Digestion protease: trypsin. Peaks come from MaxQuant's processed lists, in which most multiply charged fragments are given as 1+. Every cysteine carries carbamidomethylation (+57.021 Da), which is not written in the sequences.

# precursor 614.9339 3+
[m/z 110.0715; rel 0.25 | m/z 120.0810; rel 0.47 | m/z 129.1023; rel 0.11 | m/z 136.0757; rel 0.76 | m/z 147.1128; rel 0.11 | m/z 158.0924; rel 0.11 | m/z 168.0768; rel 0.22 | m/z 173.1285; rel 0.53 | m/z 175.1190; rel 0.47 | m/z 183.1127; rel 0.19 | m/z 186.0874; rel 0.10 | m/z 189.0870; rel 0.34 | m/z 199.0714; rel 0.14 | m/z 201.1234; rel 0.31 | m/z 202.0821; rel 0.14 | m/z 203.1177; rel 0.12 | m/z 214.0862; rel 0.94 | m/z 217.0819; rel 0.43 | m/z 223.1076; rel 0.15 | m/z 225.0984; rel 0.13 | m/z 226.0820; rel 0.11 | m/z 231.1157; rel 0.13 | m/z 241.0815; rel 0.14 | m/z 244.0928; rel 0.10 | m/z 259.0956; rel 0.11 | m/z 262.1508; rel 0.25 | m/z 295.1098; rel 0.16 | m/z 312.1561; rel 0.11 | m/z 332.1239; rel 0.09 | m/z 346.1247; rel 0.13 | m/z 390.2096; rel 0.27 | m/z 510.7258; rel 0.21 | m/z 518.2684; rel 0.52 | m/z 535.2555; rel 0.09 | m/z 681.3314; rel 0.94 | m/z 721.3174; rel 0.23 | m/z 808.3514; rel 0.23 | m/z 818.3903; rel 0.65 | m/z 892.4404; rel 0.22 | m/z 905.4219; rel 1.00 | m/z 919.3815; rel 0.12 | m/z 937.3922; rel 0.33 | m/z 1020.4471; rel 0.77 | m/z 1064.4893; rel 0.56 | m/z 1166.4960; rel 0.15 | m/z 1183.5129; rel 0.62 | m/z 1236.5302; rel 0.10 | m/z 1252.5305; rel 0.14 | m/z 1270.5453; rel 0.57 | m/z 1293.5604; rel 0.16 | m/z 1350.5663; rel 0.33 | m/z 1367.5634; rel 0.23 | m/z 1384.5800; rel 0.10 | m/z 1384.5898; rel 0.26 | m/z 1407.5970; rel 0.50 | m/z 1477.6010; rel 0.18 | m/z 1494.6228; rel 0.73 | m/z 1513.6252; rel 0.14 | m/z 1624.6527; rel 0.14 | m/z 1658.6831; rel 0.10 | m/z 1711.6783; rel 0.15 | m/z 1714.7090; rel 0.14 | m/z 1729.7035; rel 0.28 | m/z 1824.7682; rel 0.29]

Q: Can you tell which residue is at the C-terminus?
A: Arginine (R).

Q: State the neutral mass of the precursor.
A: The calculation (m/z − 1.00728) × 3 returns 1841.780 Da.

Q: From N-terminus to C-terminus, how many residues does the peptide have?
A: Number of residues: 15.

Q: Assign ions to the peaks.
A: {"175.12": "y1", "262.15": "y2", "390.21": "y3", "518.27": "y4", "681.33": "y5", "818.39": "y6", "905.42": "y7", "1020.45": "y8", "510.73": "y8^2", "1183.51": "y9", "1270.55": "y10", "1384.59": "y11", "1513.63": "y12", "1729.70": "y14", "201.12": "b2", "158.09": "y1-17", "1166.50": "y9-17", "1252.53": "y10-18", "1367.56": "y11-17", "1624.65": "y13-18", "183.11": "b2-18", "312.16": "b3-18", "173.13": "a2", "189.09": "int SE-28", "199.07": "int SE-18", "202.08": "int NS", "217.08": "int SE", "225.10": "int SH", "226.08": "int EN-18", "244.09": "int EN", "346.12": "int SEE", "110.07": "immonium H", "136.08": "immonium Y"}

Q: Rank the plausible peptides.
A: ISEENSYDSHYQQSR
Estimated confidence: confident
Close rivals: none found